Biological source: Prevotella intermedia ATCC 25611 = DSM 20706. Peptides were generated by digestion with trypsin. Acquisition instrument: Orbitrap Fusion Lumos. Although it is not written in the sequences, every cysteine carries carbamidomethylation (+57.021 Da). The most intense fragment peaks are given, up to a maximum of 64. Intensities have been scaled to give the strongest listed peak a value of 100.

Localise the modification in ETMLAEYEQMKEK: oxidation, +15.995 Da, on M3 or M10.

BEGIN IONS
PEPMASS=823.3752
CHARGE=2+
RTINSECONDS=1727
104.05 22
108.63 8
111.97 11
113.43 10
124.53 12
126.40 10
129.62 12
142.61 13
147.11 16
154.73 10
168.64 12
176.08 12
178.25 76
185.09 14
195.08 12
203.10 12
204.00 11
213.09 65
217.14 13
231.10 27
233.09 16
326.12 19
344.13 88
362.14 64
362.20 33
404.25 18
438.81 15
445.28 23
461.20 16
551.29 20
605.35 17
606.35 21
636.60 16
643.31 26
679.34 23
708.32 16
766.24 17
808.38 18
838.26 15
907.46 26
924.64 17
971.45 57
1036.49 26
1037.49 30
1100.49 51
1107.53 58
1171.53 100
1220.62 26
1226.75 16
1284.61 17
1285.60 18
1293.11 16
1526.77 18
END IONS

Compatible with b3 at 362.14, y7 at 971.45 and y9 at 1171.53: M10. Not compatible: M3. Site assignment: M10 (ETMLAEYEQM(ox)KEK).

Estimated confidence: very strong, 99%
Labelled peaks: 147.11 y1, 404.25 y3, 551.29 y4, 679.34 y5, 808.38 y6, 971.45 y7, 1100.49 y8, 1171.53 y9, 1284.61 y10, 231.10 b2, 362.14 b3, 1036.49 y8-64, 1107.53 y9-64, 213.09 b2-18, 344.13 b3-18, 203.10 a2, 233.09 int. TM, 104.05 imm(M), 1037.49 y8-64 M+1